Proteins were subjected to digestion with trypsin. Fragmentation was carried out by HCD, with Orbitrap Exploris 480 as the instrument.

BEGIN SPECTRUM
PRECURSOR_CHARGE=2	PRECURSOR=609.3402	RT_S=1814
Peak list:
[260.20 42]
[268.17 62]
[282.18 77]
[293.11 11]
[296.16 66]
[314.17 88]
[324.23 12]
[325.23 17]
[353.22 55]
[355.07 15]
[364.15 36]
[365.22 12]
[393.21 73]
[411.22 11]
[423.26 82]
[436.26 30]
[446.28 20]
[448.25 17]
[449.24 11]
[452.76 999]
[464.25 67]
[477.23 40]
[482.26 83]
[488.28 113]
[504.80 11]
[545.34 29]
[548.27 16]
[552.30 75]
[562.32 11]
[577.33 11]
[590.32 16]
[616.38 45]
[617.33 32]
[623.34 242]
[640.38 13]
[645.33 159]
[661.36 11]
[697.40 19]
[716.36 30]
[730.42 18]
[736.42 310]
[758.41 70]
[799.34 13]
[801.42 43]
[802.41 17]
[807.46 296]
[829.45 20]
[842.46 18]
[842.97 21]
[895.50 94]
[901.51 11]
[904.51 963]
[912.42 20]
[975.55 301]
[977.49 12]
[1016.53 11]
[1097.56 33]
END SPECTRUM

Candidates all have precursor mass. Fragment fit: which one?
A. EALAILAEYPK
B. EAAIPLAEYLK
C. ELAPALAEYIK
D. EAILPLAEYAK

Select C (ELAPALAEYIK). In terms of matched b and y ions, the counts are 3 for A, 6 for B, 13 for C and 3 for D.

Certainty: secure
Assigned peaks:
260.20,y2
282.18,int. LAP
293.11,int. EY
296.16,b3-H2O
314.17,b3
353.22,int. LAPA
364.15,int. AEY
393.21,b4-H2O
411.22,b4
423.26,y3
452.76,y8 2+
464.25,b5-H2O
477.23,int. LAEY
482.26,b5
488.28,y9 2+
552.30,y4
577.33,b6-H2O
623.34,y5
645.33,int. PALAEY
736.42,y6
807.46,y7
904.51,y8
975.55,y9